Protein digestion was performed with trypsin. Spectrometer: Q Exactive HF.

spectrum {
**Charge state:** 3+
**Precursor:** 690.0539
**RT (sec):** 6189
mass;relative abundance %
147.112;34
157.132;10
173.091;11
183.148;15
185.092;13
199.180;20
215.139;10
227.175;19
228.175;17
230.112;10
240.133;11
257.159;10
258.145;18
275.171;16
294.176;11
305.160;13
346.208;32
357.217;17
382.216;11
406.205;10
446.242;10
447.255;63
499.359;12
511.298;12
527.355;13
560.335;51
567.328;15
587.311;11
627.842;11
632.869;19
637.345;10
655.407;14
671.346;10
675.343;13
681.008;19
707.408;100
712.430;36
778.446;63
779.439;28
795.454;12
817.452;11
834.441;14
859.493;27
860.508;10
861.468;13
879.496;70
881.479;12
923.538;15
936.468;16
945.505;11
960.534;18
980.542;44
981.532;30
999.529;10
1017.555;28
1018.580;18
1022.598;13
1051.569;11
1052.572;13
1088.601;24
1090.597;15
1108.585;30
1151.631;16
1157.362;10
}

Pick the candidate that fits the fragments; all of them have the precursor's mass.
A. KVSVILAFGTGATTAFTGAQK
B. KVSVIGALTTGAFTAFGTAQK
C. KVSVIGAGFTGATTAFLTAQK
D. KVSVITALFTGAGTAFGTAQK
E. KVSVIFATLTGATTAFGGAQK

C fits best. b and y ions matched: 5 for A, 7 for B, 19 for C, 6 for D and 5 for E.

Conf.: very high
Fragment ions: 147.112 y1; 173.091 int. AT; 215.139 int. LT; 228.175 b2; 230.112 int. TGA; 257.159 y2-H2O; 258.145 y2-NH3; 275.171 y2; 346.208 y3; 447.255 y4; 499.359 a5; 527.355 b5; 560.335 y5; 637.345 b14-NH3(2+); 655.407 b7; 707.408 y6; 712.430 b8; 778.446 y7; 859.493 b9; 861.468 y8-H2O; 879.496 y8; 960.534 b10; 980.542 y9; 1017.555 b11; 1051.569 y10; 1052.572 y10 iso1; 1088.601 b12; 1090.597 y11-H2O; 1108.585 y11